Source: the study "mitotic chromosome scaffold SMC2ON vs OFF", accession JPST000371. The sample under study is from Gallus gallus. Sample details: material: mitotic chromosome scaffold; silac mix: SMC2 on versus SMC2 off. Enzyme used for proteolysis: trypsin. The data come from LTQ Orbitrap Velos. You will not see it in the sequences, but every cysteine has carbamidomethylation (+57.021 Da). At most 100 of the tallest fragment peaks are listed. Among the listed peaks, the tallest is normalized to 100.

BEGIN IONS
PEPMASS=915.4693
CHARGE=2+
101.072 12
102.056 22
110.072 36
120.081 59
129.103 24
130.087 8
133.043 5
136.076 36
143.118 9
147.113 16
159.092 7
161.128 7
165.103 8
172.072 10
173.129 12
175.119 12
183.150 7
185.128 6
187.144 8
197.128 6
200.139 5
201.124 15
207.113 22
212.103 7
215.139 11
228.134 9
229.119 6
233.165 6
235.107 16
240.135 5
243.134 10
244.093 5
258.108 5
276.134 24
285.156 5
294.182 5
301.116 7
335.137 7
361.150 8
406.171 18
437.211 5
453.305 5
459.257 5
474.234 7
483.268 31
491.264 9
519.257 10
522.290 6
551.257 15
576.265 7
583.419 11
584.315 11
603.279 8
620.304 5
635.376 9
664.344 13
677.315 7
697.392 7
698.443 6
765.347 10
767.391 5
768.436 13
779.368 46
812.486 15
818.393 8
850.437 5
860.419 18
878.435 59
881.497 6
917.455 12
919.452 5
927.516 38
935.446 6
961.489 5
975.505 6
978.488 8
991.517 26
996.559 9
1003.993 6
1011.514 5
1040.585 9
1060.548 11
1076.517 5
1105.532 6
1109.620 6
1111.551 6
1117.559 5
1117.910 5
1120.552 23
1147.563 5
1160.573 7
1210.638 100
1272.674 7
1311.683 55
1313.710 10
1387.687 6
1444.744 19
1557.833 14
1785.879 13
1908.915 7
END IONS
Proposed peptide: AYGNITPSEYVLEVFK
Probability: 99%
Molecular formula: C86H128N18O26; Calculated monoisotopic mass: 1828.9247 Da; Mass error: -0.4 ppm; Explained intensity: 34%
Fragment matches: 102.06 E immonium; 120.08 F immonium; 129.10 y1-H2O; 130.09 y1-NH3; 136.08 Y immonium; 147.11 y1; 207.11 a2; 235.11 b2; 285.16 int GNI; 294.18 y2; 335.14 int YGN; 406.17 b4; 491.26 a5; 519.26 b5; 522.29 y4; 576.27 int PSEYV; 603.28 b6-NH3; 620.30 b6; 635.38 y5; 1210.64 y10; 1311.68 y11